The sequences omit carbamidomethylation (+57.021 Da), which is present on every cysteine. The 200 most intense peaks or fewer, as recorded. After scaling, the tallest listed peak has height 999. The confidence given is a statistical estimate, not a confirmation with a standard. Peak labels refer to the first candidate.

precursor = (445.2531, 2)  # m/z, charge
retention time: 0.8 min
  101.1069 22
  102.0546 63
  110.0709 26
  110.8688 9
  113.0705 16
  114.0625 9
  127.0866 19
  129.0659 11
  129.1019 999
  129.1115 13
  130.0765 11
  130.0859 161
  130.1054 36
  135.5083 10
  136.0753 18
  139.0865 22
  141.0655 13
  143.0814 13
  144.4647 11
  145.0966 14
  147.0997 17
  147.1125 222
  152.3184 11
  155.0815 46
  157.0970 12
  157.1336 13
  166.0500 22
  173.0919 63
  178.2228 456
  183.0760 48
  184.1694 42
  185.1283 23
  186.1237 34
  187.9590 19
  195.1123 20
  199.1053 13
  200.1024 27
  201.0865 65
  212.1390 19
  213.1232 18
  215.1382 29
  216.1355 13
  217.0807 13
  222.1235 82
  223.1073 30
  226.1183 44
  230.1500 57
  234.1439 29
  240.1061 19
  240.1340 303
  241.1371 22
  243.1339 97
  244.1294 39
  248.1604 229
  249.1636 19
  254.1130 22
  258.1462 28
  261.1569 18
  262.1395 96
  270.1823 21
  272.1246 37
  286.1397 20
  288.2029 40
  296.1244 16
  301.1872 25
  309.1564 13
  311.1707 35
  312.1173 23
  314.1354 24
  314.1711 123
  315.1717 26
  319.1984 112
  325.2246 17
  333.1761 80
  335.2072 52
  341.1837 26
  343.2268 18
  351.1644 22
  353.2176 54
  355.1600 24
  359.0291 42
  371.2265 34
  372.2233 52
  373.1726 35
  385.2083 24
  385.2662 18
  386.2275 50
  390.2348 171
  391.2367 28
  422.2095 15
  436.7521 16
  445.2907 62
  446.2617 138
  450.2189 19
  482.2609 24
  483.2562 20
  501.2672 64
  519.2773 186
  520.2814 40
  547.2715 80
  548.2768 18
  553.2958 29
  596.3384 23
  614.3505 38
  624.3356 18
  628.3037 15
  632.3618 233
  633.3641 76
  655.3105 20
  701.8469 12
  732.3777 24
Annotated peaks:
- 101.1069: Imm-K
- 102.0546: a1
- 129.1019: y1-H2O
- 130.0859: y1-NH3
- 147.1125: y1
- 226.1183: internal-AAT-H2O
- 230.1500: a2
- 240.1340: b2-H2O
- 241.1371: b2-H2O 13C
- 244.1294: internal-AAT
- 248.1604: y2
- 249.1636: y2 13C
- 254.1130: internal-EAA-H2O
- 258.1462: b2
- 272.1246: internal-EAA
- 301.1872: y3-H2O
- 314.1711: internal-IEA
- 315.1717: internal-IEA 13C
- 319.1984: y3
- 353.2176: b3-H2O
- 371.2265: b3
- 372.2233: y4-H2O
- 373.1726: internal-EAAT
- 385.2083: internal-IEAA
- 390.2348: y4
- 391.2367: y4 13C
- 482.2609: b4-H2O
- 501.2672: y5-H2O
- 519.2773: y5
- 520.2814: y5 13C
- 553.2958: b5-H2O
- 614.3505: y6-H2O
- 624.3356: b6-H2O
- 632.3618: y6
- 633.3641: y6 13C
Candidate sequences:
1. EKIEAATK, 0.90
Modified residues: none; Theoretical neutral mass: 888.4916 Da; Precursor neutral mass: 888.492 Da

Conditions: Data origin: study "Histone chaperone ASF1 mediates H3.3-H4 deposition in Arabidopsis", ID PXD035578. Species of origin: Arabidopsis thaliana. Protease used: trypsin. Fragmented using HCD.